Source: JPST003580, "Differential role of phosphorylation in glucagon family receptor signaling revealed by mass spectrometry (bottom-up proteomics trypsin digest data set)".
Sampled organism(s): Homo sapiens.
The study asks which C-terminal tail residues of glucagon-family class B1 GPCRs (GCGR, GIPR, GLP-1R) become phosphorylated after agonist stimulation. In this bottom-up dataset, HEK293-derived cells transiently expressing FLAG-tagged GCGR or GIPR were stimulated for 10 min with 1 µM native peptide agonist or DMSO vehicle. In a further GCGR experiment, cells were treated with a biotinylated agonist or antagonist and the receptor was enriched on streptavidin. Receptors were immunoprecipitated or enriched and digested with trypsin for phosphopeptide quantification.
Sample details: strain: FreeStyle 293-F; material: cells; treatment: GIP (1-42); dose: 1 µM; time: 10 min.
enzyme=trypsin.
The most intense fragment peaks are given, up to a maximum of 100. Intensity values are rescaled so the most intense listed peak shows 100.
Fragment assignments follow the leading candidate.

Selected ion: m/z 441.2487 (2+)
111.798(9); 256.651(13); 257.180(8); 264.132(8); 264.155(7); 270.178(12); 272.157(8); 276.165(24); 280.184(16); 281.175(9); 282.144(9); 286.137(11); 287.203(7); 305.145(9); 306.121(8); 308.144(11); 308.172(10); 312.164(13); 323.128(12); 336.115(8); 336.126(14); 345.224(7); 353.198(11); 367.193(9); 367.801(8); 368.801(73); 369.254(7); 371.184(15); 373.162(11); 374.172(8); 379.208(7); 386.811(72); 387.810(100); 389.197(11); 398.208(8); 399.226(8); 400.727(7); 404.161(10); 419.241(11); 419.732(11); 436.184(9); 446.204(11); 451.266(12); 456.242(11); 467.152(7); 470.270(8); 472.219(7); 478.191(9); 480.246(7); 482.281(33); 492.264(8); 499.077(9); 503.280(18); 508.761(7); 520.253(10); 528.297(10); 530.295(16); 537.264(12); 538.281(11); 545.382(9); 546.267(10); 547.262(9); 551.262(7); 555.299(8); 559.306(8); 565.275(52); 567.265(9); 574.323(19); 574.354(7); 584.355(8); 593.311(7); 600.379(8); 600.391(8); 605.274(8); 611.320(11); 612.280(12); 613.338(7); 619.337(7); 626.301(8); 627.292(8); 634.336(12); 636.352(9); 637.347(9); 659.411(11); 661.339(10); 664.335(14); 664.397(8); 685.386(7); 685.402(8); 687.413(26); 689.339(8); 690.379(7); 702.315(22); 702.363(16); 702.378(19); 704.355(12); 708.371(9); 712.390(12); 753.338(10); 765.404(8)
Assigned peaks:
b2 308.172
b3 379.208
y5 503.280
b5-H2O 547.262
b5 565.275
y6 574.323
b6 664.335
y7 687.413
Peptide call: [Carbamidomethyl]-HLAGEVAK
Estimated confidence: 0.30
Competing matches: H[Carbamidomethyl]LAGEVAK, probability 0.10
Observed mass: 880.483 Da